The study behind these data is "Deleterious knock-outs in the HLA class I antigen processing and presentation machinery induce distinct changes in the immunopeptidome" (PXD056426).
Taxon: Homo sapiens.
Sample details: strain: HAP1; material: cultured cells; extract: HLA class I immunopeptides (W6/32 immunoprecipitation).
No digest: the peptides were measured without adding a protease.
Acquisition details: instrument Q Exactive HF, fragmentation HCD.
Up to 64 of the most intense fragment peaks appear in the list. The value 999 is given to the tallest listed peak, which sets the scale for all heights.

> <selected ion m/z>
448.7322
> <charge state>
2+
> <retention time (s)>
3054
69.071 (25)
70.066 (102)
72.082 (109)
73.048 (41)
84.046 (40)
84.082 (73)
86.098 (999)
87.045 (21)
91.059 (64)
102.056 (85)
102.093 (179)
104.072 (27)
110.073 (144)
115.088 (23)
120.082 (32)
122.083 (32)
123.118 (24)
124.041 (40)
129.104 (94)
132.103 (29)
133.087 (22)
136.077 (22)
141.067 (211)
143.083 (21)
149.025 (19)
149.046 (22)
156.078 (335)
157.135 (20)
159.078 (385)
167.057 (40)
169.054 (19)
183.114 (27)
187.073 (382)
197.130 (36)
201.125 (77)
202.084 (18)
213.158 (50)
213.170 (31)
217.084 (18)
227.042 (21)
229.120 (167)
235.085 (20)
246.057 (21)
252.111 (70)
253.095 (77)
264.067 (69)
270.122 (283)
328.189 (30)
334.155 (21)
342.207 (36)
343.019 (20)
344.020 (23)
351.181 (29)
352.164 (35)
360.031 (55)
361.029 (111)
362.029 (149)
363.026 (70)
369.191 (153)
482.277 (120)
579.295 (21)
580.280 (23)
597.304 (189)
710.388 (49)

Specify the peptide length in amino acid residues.
The peptide is 8 residues long.

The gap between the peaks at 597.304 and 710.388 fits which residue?
That is a gap of 113.084, so it matches leucine or isoleucine (L/I) (residue mass 113.084).

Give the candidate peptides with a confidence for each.
GEIDIVNH
Est. probability: 99%

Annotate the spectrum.
imm V 72.08, imm E-H2O 84.05, imm L/I 86.10, imm E 102.06, imm H 110.07, y1 156.08, a2 159.08, b2 187.07, internal ID-CO 201.13, internal IV 213.16, internal ID 229.12, y2-H2O 252.11, y2-NH3 253.10, y2 270.12, internal DIV 328.19, internal IDI 342.21, y3-H2O 351.18, y3-NH3 352.16, y3 369.19, y4 482.28, y5-H2O 579.30, y5-NH3 580.28, y5 597.30, y6 710.39

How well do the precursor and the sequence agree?
theoretical_mz=448.7272; error=+11.0 ppm.